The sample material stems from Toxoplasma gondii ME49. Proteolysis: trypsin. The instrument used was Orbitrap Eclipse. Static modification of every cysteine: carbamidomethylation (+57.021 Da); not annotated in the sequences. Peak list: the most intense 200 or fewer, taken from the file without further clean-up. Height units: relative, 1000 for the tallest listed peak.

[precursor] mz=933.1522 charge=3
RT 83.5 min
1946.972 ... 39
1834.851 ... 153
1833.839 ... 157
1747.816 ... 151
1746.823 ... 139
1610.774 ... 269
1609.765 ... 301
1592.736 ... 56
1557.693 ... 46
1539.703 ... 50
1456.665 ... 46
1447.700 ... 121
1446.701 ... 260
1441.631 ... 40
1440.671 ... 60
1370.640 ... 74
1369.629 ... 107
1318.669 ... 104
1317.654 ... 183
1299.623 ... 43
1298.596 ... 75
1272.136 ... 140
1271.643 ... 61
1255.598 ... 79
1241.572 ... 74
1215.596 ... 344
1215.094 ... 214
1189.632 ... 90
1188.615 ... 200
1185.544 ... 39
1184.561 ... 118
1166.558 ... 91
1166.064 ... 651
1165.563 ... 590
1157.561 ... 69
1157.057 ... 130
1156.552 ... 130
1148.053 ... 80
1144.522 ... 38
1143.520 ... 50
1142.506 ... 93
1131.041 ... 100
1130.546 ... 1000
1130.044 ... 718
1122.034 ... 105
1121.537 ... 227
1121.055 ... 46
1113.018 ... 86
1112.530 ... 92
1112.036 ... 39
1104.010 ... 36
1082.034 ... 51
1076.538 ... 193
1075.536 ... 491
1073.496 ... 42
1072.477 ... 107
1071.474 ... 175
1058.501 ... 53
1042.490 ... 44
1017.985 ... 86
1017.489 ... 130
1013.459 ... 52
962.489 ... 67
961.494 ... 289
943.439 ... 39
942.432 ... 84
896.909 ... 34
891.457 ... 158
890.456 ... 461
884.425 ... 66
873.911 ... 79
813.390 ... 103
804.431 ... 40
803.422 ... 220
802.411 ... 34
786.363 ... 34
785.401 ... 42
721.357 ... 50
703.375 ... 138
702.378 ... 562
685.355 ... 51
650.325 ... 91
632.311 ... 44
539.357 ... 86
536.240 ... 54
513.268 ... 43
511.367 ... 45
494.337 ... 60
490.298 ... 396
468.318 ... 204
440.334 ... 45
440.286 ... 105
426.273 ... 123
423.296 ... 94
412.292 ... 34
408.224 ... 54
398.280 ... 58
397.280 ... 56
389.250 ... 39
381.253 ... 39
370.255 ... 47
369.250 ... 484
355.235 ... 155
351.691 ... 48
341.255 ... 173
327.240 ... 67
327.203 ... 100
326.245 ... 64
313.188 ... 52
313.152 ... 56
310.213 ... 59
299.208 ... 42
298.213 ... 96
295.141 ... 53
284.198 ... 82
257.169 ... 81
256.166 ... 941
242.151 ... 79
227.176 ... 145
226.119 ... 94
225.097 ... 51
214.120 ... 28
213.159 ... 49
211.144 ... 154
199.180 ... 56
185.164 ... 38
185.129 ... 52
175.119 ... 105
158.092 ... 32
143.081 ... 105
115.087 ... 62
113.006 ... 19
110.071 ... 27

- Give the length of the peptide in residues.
  The peptide is 26 residues long.

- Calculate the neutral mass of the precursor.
  It comes to 2796.435 Da, via (m/z − 1.00728) × 3.

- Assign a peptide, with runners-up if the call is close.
  AALLVAPQSLSHYEEINASTPDTTLR
Confidence in the match: 0.99

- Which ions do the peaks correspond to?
  175.12,y1+ +R
389.25,y3+ +TL
490.30,y4+ +T
702.38,y6+ +PD
351.69,y6++
803.42,y7+ +T
890.46,y8+ +S
961.49,y9+ +A
1075.54,y10+ +N
1188.62,y11+ +I
1317.65,y12+ +E
1446.70,y13+ +E
1609.77,y14+ +Y
1746.82,y15+ +H
873.91,y15++
1833.84,y16+ +S
1017.49,y18++ +SL
1130.04,y20++ +PQ
1165.56,y21++ +A
1215.09,y22++ +V
1271.64,y23++ +L
143.08,b2+ +AA
256.17,b3+ +L
369.25,b4+ +L
468.32,b5+ +V
539.36,b6+ +A
158.09,y1-NH3+
685.36,y6-NH3+
1058.50,y10-NH3+
650.33,y12-H2O++
1592.74,y14-NH3+
1121.06,y20-H2O++
1121.54,y20-NH3++
1156.55,y21-H2O++
115.09,a2+
341.26,a4+
185.13,internal AL
185.16,internal LV-CO
199.18,internal LL-CO
213.16,internal LV
225.10,internal SH
226.12,internal PQ
227.18,internal LL
284.20,internal LVA
295.14,internal PQS-H2O
298.21,internal ALL
313.15,internal PQS
326.25,internal LLV
397.28,internal ALLV
513.27,internal PQSLS
110.07,H immonium
257.17,b3+ M+1
370.26,b4+ M+1
804.43,y7+ M+1
891.46,y8+ M+1
962.49,y9+ M+1
1017.99,y18++ M+1
1076.54,y10+ M+1
1122.03,y20-NH3++ M+1
1130.55,y20++ M+1
1131.04,y20++ M+2
1157.06,y21-H2O++ M+1
1157.56,y21-H2O++ M+2
1166.06,y21++ M+1
1166.56,y21++ M+2
1215.60,y22++ M+1
1272.14,y23++ M+1
1447.70,y13+ M+1
1610.77,y14+ M+1
1747.82,y15+ M+1
1834.85,y16+ M+1

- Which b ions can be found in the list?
  b2, b3, b4, b5 and b6.